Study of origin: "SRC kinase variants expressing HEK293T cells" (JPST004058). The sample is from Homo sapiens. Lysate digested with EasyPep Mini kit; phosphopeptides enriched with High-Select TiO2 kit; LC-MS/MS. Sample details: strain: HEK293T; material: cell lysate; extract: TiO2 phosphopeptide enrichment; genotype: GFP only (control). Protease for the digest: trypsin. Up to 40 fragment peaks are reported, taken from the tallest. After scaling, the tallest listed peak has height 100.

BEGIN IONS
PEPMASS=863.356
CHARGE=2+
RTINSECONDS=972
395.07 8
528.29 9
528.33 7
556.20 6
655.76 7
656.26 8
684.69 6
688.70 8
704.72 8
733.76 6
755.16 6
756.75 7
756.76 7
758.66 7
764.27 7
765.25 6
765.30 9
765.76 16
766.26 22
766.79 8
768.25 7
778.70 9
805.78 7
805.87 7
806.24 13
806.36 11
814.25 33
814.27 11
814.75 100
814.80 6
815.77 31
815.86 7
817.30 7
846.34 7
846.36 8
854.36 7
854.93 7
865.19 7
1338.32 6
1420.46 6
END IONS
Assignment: QDDGSSSAS(ph)PSVQGAPR
Match confidence: 40%
Other contenders: QDDGSSSASPS(ph)VQGAPR - 5%; QDDGSSS(ph)ASPSVQGAPR - 5%
Precursor neutral mass: 1724.697 Da
Interpreted peaks for the leading candidate: 528.29 y5, 817.30 b9-H3PO4, 854.36 p-H2O++